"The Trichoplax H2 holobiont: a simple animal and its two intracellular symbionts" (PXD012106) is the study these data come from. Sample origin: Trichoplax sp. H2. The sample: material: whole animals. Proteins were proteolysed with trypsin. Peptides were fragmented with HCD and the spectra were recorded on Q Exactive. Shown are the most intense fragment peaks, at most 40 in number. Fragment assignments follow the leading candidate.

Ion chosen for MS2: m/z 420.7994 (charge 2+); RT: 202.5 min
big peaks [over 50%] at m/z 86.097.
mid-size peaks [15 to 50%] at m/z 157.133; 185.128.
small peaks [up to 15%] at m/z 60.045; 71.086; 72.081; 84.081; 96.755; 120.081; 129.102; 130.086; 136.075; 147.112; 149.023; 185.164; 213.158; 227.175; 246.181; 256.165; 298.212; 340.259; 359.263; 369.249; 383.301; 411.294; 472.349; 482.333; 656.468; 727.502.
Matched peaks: 147.112 y1 +K; 246.181 y2 +V; 359.263 y3 +L; 472.349 y4 +L; 656.468 y6 +AL; 727.502 y7 +A; 185.128 b2 +LA; 256.165 b3 +A; 369.249 b4 +L; 482.333 b5 +L; 129.102 y1-H2O; 130.086 y1-NH3; 157.133 a2; 185.164 internal LV-CO; 213.158 internal LV; 227.175 internal LL; 298.212 internal ALL; 340.259 internal LLL; 411.294 internal ALLL; 72.081 Imm-V; 84.081 Imm-K-NH3; 86.097 Imm-L/I
Candidate sequences:
- LAALLLVK (confident)
Monoisotopic mass: 839.5844 Da | Share of listed intensity explained: 95% | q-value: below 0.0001 | Precursor neutral mass: 839.584 Da